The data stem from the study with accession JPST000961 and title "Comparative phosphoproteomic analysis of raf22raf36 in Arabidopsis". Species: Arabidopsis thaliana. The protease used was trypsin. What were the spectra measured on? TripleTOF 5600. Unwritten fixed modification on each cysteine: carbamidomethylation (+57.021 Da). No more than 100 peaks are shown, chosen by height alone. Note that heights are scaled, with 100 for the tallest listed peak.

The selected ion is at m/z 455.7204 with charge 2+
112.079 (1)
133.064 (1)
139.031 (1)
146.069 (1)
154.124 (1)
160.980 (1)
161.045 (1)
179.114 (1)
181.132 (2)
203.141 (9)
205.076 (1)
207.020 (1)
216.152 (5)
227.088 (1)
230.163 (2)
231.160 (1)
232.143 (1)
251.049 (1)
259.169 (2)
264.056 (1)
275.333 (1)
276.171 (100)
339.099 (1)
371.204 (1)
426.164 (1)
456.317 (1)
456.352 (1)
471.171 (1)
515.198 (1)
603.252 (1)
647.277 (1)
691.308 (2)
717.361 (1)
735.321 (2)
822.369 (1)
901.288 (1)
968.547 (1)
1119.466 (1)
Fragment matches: none
Candidate: no peptide assigned
Observed mass: 909.426 Da